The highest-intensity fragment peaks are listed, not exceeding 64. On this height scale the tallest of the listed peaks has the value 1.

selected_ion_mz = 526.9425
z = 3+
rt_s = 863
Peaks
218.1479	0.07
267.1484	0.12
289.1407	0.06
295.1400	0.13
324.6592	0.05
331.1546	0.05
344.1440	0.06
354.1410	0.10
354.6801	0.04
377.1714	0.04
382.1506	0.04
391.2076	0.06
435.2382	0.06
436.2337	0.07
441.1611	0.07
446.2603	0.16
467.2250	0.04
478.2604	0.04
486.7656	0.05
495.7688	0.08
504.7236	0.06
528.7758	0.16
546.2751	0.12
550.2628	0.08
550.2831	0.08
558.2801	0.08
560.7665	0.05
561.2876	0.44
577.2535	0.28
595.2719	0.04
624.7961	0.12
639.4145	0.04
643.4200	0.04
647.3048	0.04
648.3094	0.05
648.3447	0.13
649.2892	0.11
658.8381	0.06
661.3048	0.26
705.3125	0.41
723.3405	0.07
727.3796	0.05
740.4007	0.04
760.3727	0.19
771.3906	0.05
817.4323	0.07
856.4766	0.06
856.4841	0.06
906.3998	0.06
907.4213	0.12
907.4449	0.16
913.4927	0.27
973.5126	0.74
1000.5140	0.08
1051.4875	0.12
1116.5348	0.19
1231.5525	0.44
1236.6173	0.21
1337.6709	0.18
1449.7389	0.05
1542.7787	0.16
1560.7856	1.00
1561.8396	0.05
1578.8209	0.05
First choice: QLTHDAGLT[Dehydrated]VDDIAK
Match confidence: 85%
Alternatives: nothing close
Mods: dehydration on T9
Elemental formula: C68H111N19O24
Calculated monoisotopic mass: 1577.8049 Da
Error: +0.5 ppm
Explained intensity: 34%
Cleavages seen: 9 of 14
Protein: Glycine dehydrogenase (decarboxylating) (gcvP, B2UNH4)
Residues whose order the peaks leave open: Q1-L2, D5-A6, L8-V10, A14-K15
Explained peaks: 1231.5525 = b12-NH3, 561.2876 = y5, 913.4927 = y9, 1236.6173 = y12, 1116.5348 = b11-NH3, 1337.6709 = y13, 446.2603 = y4, 624.7961 = b12(2+), 649.2892 = b6-NH3, 354.1410 = int. THD, 1000.5140 = b10-H2O, 558.2801 = b11-H2O(2+), 550.2831 = y11(2+), 723.3405 = b7, 218.1479 = y2, 856.4766 = y8, 289.1407 = b5-H2O(2+), 344.1440 = int. DDI, 324.6592 = b6-H2O(2+), 648.3094 = b6-H2O, 467.2250 = int. LTHD

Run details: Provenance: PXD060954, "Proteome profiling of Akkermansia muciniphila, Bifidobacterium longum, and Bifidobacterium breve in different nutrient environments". The sample under study is from Akkermansia muciniphila ATCC BAA-835. Experimental condition: strain: ATCC BAA-835; treatment: monoculture; medium: BHI base medium; material: cell pellet; time: 24 h. Cleaved with trypsin. The experiment used timsTOF Pro as its mass spectrometer.